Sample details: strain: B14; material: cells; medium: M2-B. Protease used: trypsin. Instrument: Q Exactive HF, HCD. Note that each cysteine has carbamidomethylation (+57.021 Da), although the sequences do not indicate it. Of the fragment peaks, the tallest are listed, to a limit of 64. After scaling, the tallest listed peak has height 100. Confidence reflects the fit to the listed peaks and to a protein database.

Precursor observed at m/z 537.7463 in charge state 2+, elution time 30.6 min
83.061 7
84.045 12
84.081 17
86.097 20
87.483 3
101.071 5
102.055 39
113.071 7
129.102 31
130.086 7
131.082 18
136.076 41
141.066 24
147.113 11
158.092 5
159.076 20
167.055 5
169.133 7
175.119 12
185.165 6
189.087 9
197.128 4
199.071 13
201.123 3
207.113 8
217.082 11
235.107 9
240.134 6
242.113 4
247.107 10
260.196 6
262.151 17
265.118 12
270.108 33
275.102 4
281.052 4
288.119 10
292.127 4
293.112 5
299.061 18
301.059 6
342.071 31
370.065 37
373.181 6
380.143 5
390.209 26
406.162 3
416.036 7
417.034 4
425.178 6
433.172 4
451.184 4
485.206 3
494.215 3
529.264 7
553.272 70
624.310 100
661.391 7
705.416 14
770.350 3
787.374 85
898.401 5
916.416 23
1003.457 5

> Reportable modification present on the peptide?
No reportable modification.

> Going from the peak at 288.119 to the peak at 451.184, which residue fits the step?
Observed 163.065, residue mass 163.063, matched to tyrosine (Y).

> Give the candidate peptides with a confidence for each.
1. ASEYAYQSR (high)

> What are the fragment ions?
84.045 = imm. E-18, 101.071 = imm. Q, 102.055 = imm. E, 131.082 = a2, 136.076 = imm. Y, 141.066 = b2-18, 158.092 = y1-17, 159.076 = b2, 175.119 = y1, 189.087 = internal SE-28, 199.071 = internal SE-18, 207.113 = internal YA-28, 217.082 = internal SE, 235.107 = internal YA, 262.151 = y2, 265.118 = internal EY-28, 270.108 = b3-18, 275.102 = internal EY-18, 288.119 = b3, 292.127 = internal YQ, 293.112 = internal EY, 373.181 = y3-17, 380.143 = internal SEY, 390.209 = y3, 433.172 = b4-18, 451.184 = b4, 553.272 = y4, 624.310 = y5, 770.350 = y6-17, 787.374 = y6, 898.401 = y7-18, 916.416 = y7, 1003.457 = y8

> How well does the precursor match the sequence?
Calculated m/z: 537.7462; error: +0.2 ppm.

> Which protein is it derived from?
Putative TonB dependent receptor (PBR_1295, D8DTP4), residues 414 to 422.

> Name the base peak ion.
The ion y5 accounts for m/z 624.310: the last 5 residues (AYQSR), charge 1+.

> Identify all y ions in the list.
y1, y2, y3, y4, y5, y6, y7 and y8.